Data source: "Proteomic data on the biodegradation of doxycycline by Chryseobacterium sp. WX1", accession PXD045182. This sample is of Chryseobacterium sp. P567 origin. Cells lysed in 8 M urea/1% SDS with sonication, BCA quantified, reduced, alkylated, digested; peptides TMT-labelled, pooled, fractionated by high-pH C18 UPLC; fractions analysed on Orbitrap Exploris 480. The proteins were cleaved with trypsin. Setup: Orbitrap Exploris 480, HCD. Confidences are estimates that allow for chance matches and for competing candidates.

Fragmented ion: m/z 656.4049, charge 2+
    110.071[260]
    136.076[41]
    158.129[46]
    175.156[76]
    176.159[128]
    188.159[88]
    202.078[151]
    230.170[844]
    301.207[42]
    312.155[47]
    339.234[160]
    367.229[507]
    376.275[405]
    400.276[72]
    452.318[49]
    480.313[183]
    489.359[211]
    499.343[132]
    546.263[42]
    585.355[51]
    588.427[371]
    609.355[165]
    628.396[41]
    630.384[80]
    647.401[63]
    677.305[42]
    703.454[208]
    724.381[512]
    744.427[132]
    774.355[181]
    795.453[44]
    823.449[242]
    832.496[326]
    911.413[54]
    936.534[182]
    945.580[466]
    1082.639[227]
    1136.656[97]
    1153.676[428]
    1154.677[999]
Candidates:
- [TMT6plex]-HLEDVIK[TMT6plex]: 0.99
Mods: a TMT 6/10/11-plex tag on the N-terminus and a TMT 6/10/11-plex tag on K7 | Elemental formula: C54[13C]8H104N12[15N]2O16 | Monoisotopic mass: 1310.7964 Da | Precursor error: -0.9 ppm | Share of listed intensity explained: 62% | Bonds covered: 6 of 6 | Observed mass: 1310.795 Da | Order taken from the database: none
Fragment annotation:
- 110.071: imm H
- 230.170: intact tag
- 339.234: a1
- 367.229: b1
- 376.275: y1
- 452.318: a2
- 480.313: b2
- 489.359: y2
- 588.427: y3
- 609.355: b3
- 647.401: prec-H2O++
- 703.454: y4
- 724.381: b4
- 795.453: a5
- 823.449: b5
- 832.496: y5
- 936.534: b6
- 945.580: y6